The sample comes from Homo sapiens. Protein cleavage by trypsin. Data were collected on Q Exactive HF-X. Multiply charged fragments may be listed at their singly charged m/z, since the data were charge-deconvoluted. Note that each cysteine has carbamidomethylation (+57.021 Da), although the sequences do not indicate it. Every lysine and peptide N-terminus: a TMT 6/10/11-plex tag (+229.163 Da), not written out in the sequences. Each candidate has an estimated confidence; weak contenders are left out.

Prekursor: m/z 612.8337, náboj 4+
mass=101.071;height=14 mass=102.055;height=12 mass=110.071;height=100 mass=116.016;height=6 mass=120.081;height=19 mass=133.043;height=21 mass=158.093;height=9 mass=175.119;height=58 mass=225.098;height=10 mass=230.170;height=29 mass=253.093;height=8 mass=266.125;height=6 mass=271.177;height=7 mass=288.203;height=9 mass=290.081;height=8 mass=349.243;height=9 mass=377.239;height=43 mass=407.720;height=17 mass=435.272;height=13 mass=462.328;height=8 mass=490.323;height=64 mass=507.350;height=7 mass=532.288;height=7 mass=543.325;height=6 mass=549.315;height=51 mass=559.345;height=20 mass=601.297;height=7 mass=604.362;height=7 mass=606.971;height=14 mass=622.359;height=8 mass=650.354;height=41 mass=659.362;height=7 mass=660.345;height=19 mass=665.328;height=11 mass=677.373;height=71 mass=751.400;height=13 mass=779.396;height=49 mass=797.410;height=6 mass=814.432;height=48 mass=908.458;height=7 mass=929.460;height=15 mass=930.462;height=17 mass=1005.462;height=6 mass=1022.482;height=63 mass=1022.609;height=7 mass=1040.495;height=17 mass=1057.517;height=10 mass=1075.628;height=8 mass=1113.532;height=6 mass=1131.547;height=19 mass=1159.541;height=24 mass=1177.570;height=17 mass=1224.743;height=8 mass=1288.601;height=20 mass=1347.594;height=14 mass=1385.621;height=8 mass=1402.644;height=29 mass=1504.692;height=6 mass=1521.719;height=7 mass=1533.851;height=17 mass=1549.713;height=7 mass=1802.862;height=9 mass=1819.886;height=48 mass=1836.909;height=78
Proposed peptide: FCQLHSSGARPPAPAVPGLTR
ID confidence: highly likely, 90%
Modifications: only the fixed ones; Calculated monoisotopic mass: 2447.3059 Da; Matched intensity: 26%; From protein: Latent-transforming growth factor beta-binding protein 4 (LTBP4, Q8N2S1); Location: 179-199; Taxon: Homo sapiens; Observed mass: 2447.306 Da
Fragment ions:
mass=101.071;height=14 [imm. Q] mass=102.055;height=12 [none] mass=110.071;height=100 [imm. H] mass=116.016;height=6 [none] mass=120.081;height=19 [imm. F] mass=133.043;height=21 [imm. C(cam)] mass=158.093;height=9 [y1-NH3] mass=175.119;height=58 [y1] mass=225.098;height=10 [none] mass=230.170;height=29 [intact tag] mass=253.093;height=8 [none] mass=266.125;height=6 [none] mass=271.177;height=7 [none] mass=288.203;height=9 [none] mass=290.081;height=8 [none] mass=349.243;height=9 [a1] mass=377.239;height=43 [b1] mass=407.720;height=17 [none] mass=435.272;height=13 [none] mass=462.328;height=8 [none] mass=490.323;height=64 [none] mass=507.350;height=7 [none] mass=532.288;height=7 [none] mass=543.325;height=6 [y5] mass=549.315;height=51 [none] mass=559.345;height=20 [none] mass=601.297;height=7 [none] mass=604.362;height=7 [none] mass=606.971;height=14 [none] mass=622.359;height=8 [none] mass=650.354;height=41 [none] mass=659.362;height=7 [none] mass=660.345;height=19 [none] mass=665.328;height=11 [b3] mass=677.373;height=71 [none] mass=751.400;height=13 [none] mass=779.396;height=49 [none] mass=797.410;height=6 [none] mass=814.432;height=48 [none] mass=908.458;height=7 [none] mass=929.460;height=15 [none] mass=930.462;height=17 [none] mass=1005.462;height=6 [none] mass=1022.482;height=63 [none] mass=1022.609;height=7 [none] mass=1040.495;height=17 [none] mass=1057.517;height=10 [none] mass=1075.628;height=8 [y11] mass=1113.532;height=6 [none] mass=1131.547;height=19 [none] mass=1159.541;height=24 [none] mass=1177.570;height=17 [none] mass=1224.743;height=8 [none] mass=1288.601;height=20 [none] mass=1347.594;height=14 [none] mass=1385.621;height=8 [none] mass=1402.644;height=29 [none] mass=1504.692;height=6 [none] mass=1521.719;height=7 [none] mass=1533.851;height=17 [y16] mass=1549.713;height=7 [none] mass=1802.862;height=9 [none] mass=1819.886;height=48 [none] mass=1836.909;height=78 [none]